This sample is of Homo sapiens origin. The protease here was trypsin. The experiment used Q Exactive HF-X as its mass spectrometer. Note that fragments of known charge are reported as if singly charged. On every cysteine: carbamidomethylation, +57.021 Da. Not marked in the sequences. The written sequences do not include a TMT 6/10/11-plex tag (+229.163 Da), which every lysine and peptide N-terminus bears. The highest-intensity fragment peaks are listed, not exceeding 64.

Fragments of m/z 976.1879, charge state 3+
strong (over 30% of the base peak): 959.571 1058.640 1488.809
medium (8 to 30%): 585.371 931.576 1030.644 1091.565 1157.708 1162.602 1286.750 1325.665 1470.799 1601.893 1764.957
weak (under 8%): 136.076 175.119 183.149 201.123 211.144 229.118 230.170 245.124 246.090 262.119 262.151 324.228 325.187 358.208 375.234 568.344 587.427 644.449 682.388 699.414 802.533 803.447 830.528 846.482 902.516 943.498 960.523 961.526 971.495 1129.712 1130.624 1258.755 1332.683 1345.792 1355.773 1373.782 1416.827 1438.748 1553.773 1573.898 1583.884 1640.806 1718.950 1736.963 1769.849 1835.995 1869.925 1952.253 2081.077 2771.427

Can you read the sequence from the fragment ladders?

With m/z 976.1879 and charge 3+, the precursor has a neutral mass of 2925.542 Da.

y series, C-terminal residue first, counted from water plus a proton (19.018):
y1 175.119: +156.101 = R
y2 262.151: +87.032 = S
y3 375.234: +113.083 = L/I
y5 585.371: +210.137 = a gap that fits L/I + P (order open)
y6 699.414: +114.043 = N
y7 846.482: +147.068 = F
y8 960.523: +114.041 = N
y9 1091.565: +131.042 = M
y10 1162.602: +71.037 = A
y11 1325.665: +163.063 = Y
y12 1438.748: +113.083 = L/I
y13 1553.773: +115.025 = D
y14 1640.806: +87.033 = S
y15 1769.849: +129.043 = E
From the end of the y ladder to the whole peptide (MH+): 1156.70 = unidentified residues

The b series is read from the N-terminus and starts from a proton (1.007):
b1 587.427: +586.420 = K(+229.16) with the terminal +229.16
b2 644.449: +57.022 = G
b3 830.528: +186.079 = W
b4 959.571: +129.043 = E
b5 1058.640: +99.069 = V
b6 1157.708: +99.068 = V
b7 1286.750: +129.042 = E
b8 1373.782: +87.032 = S
b9 1488.809: +115.027 = D
b10 1601.893: +113.084 = L/I
b11 1764.957: +163.064 = Y
b12 1835.995: +71.038 = A
b14 2081.077: +245.082 = a gap that fits M + N (order open)

These steps get as far as KGWEVVESDLYAMNFN(210.137 Da)LSR, leaving the gaps open. L is written for L/I.

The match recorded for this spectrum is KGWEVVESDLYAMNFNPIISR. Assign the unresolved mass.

The gap of 210.137 is PI, calculated 210.137.
The peptide's calculated mass is 2925.546 Da.

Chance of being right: 99%
Ion assignments:
y_1: 175.119
y_2: 262.151
y_3: 375.234
y_5: 585.371
y_6: 699.414
y_7: 846.482
y_8: 960.523
y_9: 1091.565
y_10: 1162.602
y_11: 1325.665
y_12: 1438.748
y_13: 1553.773
y_14: 1640.806
y_15: 1769.849
b_1: 587.427
b_2: 644.449
b_3: 830.528
b_4: 959.571
b_5: 1058.640
b_6: 1157.708
b_7: 1286.750
b_8: 1373.782
b_9: 1488.809
b_10: 1601.893
b_11: 1764.957
b_12: 1835.995
b_14: 2081.077
y_2-NH3: 245.124
y_3-NH3: 358.208
y_5-NH3: 568.344
y_6-NH3: 682.388
y_8-NH3: 943.498
b_8-H2O: 1355.773
b_9-H2O: 1470.799
b_10-H2O: 1583.884
a_3: 802.533
a_4: 931.576
a_5: 1030.644
a_6: 1129.712
a_7: 1258.755
a_8: 1345.792
a_10: 1573.898
a_11: 1736.963
int(PI-CO): 183.149
int(IS): 201.123
int(PI): 211.144
int(EV): 229.118
int(MN): 246.090
int(NF): 262.119
int(PII): 324.228
int(NPI): 325.187
imm Y: 136.076
intact tag: 230.170